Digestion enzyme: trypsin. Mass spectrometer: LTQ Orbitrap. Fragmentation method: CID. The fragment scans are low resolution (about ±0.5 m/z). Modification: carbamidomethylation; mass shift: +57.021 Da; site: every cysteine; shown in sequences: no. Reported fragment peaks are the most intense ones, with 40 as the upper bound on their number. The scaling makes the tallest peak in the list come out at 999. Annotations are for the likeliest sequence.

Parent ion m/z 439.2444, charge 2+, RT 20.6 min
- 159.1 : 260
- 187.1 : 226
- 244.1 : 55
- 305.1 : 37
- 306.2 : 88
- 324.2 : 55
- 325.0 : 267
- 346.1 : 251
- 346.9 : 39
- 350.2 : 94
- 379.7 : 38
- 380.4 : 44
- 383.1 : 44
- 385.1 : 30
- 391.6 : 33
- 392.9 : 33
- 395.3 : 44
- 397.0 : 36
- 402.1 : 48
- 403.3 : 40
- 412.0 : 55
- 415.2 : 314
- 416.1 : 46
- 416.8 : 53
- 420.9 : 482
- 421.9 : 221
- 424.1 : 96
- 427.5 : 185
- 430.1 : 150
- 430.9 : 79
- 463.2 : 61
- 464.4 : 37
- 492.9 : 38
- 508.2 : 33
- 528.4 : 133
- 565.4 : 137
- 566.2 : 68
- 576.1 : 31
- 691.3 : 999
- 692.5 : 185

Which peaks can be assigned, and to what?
{"y2": 244.1, "y4": 415.2, "y5": 528.4, "y6": 691.3, "y6++": 346.1, "b2": 187.1, "b3": 350.2, "b4": 463.2, "a2": 159.1, "precursor-H2O++": 430.1, "y4 isotope": 416.1, "y6 isotope": 692.5}

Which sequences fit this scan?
{"SVYLGNPK": "very strong"}

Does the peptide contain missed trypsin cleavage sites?
No missed sites.

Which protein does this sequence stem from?
acireductone dioxygenase (Fe(2+)-requiring) (Tb11.55.0024, Q386Z8), residues 277 to 284.

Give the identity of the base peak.
It is y6 at m/z 691.3: the last 6 residues (YLGNPK), charge 1+.

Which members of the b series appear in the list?
b2, b3 and b4.